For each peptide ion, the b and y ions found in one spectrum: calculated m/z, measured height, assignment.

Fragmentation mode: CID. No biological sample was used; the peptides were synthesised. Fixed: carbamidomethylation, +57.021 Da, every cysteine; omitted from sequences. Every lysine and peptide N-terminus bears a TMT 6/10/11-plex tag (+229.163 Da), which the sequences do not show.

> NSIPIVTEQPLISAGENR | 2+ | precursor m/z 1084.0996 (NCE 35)
BEGIN PEAKS
344.213 : 7 (b1)
431.245 : 28 (b2)
475.226 : 1 (y4)
544.329 : 48 (b3)
546.263 : 2 (y5)
633.295 : 10 (y6)
641.382 : 3 (b4)
746.379 : 3 (y7)
754.466 : 12 (b5)
853.534 : 14 (b6)
859.463 : 1 (y8)
954.582 : 3 (b7)
956.516 : 26 (y9)
1211.683 : 14 (b9)
1213.617 : 7 (y11)
1314.665 : 24 (y12)
1413.733 : 14 (y13)
1421.820 : 3 (b11)
1526.817 : 3 (y14)
1534.904 : 6 (b12)
1621.936 : 1 (b13)
1623.870 : 100 (y15)
1736.954 : 4 (y16)
1823.986 : 3 (y17)
1879.037 : 2 (b16)
END PEAKS

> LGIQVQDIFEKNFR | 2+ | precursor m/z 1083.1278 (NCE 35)
BEGIN PEAKS
322.187 : 1 (y2)
343.254 : 9 (b1)
400.276 : 16 (b2)
436.230 : 3 (y3)
513.360 : 19 (b3)
591.845 : 4 (y7++)
641.418 : 37 (b4)
713.388 : 2 (y9++)
740.487 : 19 (b5)
762.922 : 2 (y10++)
793.488 : 34 (y4)
826.952 : 3 (y11++)
865.516 : 5 (b11++)
868.545 : 16 (b6)
883.494 : 3 (y12++)
912.004 : 11 (y13++)
922.531 : 16 (y5)
983.572 : 100 (b7)
996.072 : 13 (b13++)
1096.656 : 8 (b8)
1182.683 : 94 (y7)
1243.725 : 8 (b9)
1297.710 : 19 (y8)
1372.767 : 20 (b10)
1425.769 : 24 (y9)
1524.837 : 18 (y10)
1652.896 : 12 (y11)
1730.025 : 2 (b11)
1765.980 : 4 (y12)
1823.001 : 16 (y13)
1844.068 : 2 (b12)
1991.137 : 6 (b13)
END PEAKS

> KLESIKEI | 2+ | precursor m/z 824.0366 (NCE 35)
BEGIN PEAKS
587.428 : 27 (b1)
618.402 : 18 (y3)
693.968 : 51 (b6++)
700.512 : 15 (b2)
731.486 : 6 (y4)
758.489 : 100 (b7++)
818.518 : 10 (y5)
829.555 : 11 (b3)
916.587 : 7 (b4)
947.561 : 12 (y6)
1029.671 : 11 (b5)
1060.645 : 27 (y7)
END PEAKS

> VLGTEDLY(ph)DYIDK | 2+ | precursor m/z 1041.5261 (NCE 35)
BEGIN PEAKS
329.239 : 11 (b1)
376.276 : 100 (y1)
442.323 : 20 (b2)
491.303 : 53 (y2)
499.344 : 15 (b3)
563.257 : 2 (y6++)
600.392 : 9 (b4)
604.387 : 5 (y3)
619.799 : 56 (y7++)
677.312 : 6 (y8++)
729.434 : 29 (b5)
741.834 : 4 (y9++)
767.450 : 82 (y4)
792.358 : 3 (y10++)
820.868 : 6 (y11++)
844.461 : 81 (b6)
877.410 : 24 (y12++)
882.477 : 19 (y5)
957.545 : 27 (b7)
1125.507 : 21 (y6)
1200.575 : 21 (b8)
1238.591 : 52 (y7)
1315.602 : 45 (b9)
1353.618 : 30 (y8)
1478.665 : 9 (b10)
1482.660 : 4 (y9)
1583.708 : 7 (y10)
1591.749 : 23 (b11)
1640.729 : 12 (y11)
1706.776 : 57 (b12)
1753.813 : 18 (y12)
END PEAKS